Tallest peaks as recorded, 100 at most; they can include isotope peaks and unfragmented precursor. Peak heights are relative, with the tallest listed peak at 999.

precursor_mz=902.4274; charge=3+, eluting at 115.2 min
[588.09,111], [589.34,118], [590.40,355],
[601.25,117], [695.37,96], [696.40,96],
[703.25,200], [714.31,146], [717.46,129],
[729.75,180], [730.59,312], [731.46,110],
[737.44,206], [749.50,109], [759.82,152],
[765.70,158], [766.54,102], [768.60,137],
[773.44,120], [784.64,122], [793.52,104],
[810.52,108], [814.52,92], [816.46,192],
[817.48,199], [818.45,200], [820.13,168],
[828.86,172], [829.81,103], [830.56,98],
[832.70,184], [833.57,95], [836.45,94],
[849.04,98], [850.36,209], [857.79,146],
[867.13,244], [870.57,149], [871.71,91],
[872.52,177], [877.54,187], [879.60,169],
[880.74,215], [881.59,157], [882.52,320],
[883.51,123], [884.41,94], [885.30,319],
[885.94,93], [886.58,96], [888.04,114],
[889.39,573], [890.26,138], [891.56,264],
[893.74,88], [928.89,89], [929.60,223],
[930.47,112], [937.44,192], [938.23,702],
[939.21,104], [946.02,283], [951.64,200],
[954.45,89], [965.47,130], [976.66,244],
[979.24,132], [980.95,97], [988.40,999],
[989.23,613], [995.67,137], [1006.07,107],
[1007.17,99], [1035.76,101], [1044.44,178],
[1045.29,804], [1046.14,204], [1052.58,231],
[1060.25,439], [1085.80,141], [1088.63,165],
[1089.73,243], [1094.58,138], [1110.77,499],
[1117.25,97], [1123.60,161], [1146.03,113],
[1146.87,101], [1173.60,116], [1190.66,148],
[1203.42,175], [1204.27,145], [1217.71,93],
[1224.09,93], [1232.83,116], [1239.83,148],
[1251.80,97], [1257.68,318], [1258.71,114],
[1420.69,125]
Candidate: [Carbamidomethyl]-GDADAMITGGTEAPITHMAIAGFSASR
Confidence: doubtful
Runners-up: n/a
Measured neutral mass: 2704.260 Da
Peak assignments: {"695.37": "y7", "879.60": "y9", "880.74": "y17^2+", "889.39": "b9", "890.26": "b9 isotope", "937.44": "y19^2+", "988.40": "y20^2+", "1006.07": "b20^2+"}

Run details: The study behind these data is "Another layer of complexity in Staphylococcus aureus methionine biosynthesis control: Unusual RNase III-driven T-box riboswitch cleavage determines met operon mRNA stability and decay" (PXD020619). The sample was obtained from Staphylococcus aureus subsp. aureus str. Newman. Experimental condition: strain: Newman; material: cells; medium: chemically defined medium without methionine; treatment: methionine addition after methionine deprivation; dose: 10 mM methionine; time: 60 min after methionine addition; method: Orbitrap Elite, label-free. Protein digestion was performed with trypsin. Fragmentation | CID. Expect fragment mass errors of up to 0.5 m/z.